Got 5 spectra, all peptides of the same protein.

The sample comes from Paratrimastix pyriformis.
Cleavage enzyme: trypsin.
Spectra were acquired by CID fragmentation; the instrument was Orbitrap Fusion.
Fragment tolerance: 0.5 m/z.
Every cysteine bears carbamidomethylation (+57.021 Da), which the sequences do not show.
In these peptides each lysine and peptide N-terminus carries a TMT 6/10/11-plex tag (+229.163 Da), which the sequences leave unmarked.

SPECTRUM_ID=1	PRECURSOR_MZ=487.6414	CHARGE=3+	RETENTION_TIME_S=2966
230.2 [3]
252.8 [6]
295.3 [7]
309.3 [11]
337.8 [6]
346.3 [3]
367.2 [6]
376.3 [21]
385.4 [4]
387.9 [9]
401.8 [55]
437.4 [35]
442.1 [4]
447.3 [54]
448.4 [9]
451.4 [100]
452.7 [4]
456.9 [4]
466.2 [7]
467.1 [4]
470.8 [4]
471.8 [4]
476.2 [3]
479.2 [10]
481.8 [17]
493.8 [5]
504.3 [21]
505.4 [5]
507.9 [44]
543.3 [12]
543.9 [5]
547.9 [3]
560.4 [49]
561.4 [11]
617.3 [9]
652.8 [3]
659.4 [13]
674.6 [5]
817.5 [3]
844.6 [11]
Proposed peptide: HHIGQVLAK (99%)
Peak labels: 376.3 [y1+], 447.3 [y2+], 560.4 [y3+], 659.4 [y4+], 844.6 [y6+], 479.2 [y7++], 547.9 [y8++], 367.2 [b1+], 504.3 [b2+], 252.8 [b2++], 617.3 [b3+], 309.3 [b3++], 337.8 [b4++], 401.8 [b5++], 451.4 [b6++], 507.9 [b7++], 543.3 [b8++], 481.8 [precursor-H2O+++], 448.4 [y2+ iso1], 505.4 [b2+ iso1], 561.4 [y3+ iso1]

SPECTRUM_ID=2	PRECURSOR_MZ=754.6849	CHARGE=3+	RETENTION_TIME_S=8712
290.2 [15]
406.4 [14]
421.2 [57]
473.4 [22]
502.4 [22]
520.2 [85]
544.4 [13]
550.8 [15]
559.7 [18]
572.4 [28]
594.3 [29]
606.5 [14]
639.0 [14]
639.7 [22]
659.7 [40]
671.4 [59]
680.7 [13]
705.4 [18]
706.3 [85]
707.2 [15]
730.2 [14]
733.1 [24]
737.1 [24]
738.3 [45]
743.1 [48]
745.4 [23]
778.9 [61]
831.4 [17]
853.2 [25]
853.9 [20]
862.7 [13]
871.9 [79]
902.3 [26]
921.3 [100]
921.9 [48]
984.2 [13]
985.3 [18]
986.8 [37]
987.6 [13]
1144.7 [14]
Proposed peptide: AATVVCATDCMFWVMDR (99%)
Peak labels: 290.2 [y2+], 421.2 [y3+], 520.2 [y4+], 706.3 [y5+], 680.7 [y10++], 473.4 [b3+], 572.4 [b4+], 671.4 [b5+], 831.4 [b6+], 502.4 [b8++], 559.7 [b9++], 639.7 [b10++], 705.4 [b11++], 778.9 [b12++], 871.9 [b13++], 921.3 [b14++], 986.8 [b15++], 550.8 [b9-H2O++], 544.4 [a4+], 707.2 [y5+ iso1]

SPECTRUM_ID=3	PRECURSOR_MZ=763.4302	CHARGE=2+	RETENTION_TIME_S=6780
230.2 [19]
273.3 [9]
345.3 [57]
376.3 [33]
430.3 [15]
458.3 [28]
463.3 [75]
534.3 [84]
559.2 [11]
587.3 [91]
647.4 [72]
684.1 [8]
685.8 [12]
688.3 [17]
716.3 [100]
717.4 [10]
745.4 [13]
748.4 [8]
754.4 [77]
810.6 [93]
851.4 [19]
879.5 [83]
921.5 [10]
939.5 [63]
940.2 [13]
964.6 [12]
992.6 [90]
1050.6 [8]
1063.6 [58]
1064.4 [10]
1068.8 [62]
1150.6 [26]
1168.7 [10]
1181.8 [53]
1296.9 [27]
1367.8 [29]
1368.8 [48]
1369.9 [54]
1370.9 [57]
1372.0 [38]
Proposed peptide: DLEEYLASK (99%)
Peak labels: 376.3 [y1+], 463.3 [y2+], 534.3 [y3+], 647.4 [y4+], 810.6 [y5+], 939.5 [y6+], 1068.8 [y7+], 1181.8 [y8+], 345.3 [b1+], 458.3 [b2+], 587.3 [b3+], 716.3 [b4+], 879.5 [b5+], 992.6 [b6+], 1063.6 [b7+], 1150.6 [b8+], 921.5 [y6-H2O+], 1050.6 [y7-H2O+], 430.3 [a2+], 559.2 [a3+], 688.3 [a4+], 851.4 [a5+], 964.6 [a6+], 754.4 [precursor-H2O++], 717.4 [b4+ iso1], 1064.4 [b7+ iso1]

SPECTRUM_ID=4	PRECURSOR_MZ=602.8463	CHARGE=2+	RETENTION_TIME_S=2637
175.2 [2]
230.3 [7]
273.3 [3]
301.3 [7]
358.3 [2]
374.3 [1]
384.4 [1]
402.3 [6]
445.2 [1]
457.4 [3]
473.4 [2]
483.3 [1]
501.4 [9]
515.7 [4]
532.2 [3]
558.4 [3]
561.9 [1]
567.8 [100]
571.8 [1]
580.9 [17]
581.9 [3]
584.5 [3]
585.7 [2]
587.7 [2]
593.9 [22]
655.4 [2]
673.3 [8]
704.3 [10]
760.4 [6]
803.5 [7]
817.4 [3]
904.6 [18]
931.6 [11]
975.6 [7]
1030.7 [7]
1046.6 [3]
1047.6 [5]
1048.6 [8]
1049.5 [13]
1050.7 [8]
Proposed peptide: ATVTASGNVR (99%)
Peak labels: 175.2 [y1+], 445.2 [y4+], 532.2 [y5+], 704.3 [y7+], 803.5 [y8+], 904.6 [y9+], 301.3 [b1+], 402.3 [b2+], 501.4 [b3+], 673.3 [b5+], 760.4 [b6+], 817.4 [b7+], 931.6 [b8+], 1030.7 [b9+], 384.4 [b2-H2O+], 584.5 [b4-H2O+], 655.4 [b5-H2O+], 273.3 [a1+], 374.3 [a2+], 473.4 [a3+], 593.9 [precursor-H2O++]

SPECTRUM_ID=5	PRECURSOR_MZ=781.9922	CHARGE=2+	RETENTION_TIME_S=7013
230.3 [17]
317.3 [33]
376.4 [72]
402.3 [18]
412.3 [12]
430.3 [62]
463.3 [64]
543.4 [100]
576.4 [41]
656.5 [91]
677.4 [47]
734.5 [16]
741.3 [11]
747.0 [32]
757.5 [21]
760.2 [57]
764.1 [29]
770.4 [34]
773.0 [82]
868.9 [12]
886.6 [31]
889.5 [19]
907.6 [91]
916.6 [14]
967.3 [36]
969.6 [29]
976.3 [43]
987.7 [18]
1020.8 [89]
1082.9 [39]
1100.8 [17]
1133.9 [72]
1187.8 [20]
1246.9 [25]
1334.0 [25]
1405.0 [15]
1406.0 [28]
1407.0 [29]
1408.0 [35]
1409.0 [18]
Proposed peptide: SILLETTLSK (98%)
Peak labels: 376.4 [y1+], 463.3 [y2+], 576.4 [y3+], 677.4 [y4+], 907.6 [y6+], 1020.8 [y7+], 1133.9 [y8+], 1246.9 [y9+], 317.3 [b1+], 430.3 [b2+], 543.4 [b3+], 656.5 [b4+], 886.6 [b6+], 987.7 [b7+], 1100.8 [b8+], 1187.8 [b9+], 889.5 [y6-H2O+], 412.3 [b2-H2O+], 969.6 [b7-H2O+], 402.3 [a2+], 757.5 [a5+], 773.0 [precursor-H2O++]

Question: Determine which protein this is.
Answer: cAMP-dependent protein kinase type I regulatory subunit (PAPYR_9210, A0ABQ8UAK6).

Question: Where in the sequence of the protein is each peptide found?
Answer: DLEEYLASK (12-20), HHIGQVLAK (137-145), AATVVCATDCMFWVMDR (227-243), SILLETTLSK (248-257), ATVTASGNVR (352-361).

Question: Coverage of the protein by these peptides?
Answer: Covered: 55 of 396 residues = 14%.